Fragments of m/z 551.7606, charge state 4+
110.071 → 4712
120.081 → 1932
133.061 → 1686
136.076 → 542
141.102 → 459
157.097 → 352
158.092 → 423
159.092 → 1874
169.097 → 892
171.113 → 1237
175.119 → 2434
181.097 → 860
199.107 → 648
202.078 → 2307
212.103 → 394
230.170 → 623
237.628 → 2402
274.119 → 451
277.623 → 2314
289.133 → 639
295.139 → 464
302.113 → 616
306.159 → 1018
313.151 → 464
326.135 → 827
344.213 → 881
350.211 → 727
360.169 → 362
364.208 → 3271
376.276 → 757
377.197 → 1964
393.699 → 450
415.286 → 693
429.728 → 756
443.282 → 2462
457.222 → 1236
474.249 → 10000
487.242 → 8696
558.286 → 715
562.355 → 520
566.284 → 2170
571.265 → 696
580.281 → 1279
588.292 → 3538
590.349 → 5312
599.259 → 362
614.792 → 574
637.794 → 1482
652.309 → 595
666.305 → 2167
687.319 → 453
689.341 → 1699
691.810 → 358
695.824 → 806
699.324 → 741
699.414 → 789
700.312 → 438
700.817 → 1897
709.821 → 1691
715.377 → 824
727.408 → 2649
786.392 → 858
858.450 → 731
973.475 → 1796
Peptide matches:
- [TMT6plex]-NVFHMDWN[Deamidated]GSPTNPAMR, 98%
Mods: a TMT 6/10/11-plex tag on the N-terminus and deamidation on N8
Molecular formula: C93[13C]4H143N26[15N]O28S2
Calculated mass: 2203.0142 Da
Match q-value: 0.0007
Precursor neutral mass: 2203.013 Da
Order taken from the database: none
Interpreted peaks: 474.249 is y4, 487.242 is b6++, 590.349 is b3, 110.071 is H immonium, 588.292 is y5, 364.208 is b4++, 727.408 is b4, 443.282 is b2, 175.119 is y1, 237.628 is y4++, 666.305 is b9++, 377.197 is y3, 120.081 is F immonium, 700.817 is b10-H2O++, 159.092 is W immonium, 973.475 is b6, 689.341 is y6, 709.821 is b10++, 637.794 is b8++, 580.281 is b7++, 171.113 is internal-PT-CO, 457.222 is y4-NH3, 306.159 is y2, 169.097 is internal-PA, 344.213 is b1, 181.097 is internal-PT-H2O, 786.392 is y7, 699.414 is a4, 429.728 is b5++, 858.450 is b5, 571.265 is y5-NH3, 415.286 is a2, 199.107 is internal-PT, 289.133 is y2-NH3, 230.170 is intact tag, 302.113 is internal-DW, 562.355 is a3, 295.139 is internal-PTN-H2O, 313.151 is internal-PTN, 141.102 is internal-PA-CO, 274.119 is internal-DW-CO, 393.699 is y7++, 158.092 is y1-NH3, 212.103 is internal-NP, 360.169 is y3-NH3

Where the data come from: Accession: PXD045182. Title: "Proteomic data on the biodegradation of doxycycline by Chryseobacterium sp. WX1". Derived from Chryseobacterium sp. P567. The sample: strain: WX1; material: cells; time: 24 h; medium: doxycycline degradation medium. Digested with trypsin. Instrument and fragmentation method: Orbitrap Exploris 480, HCD.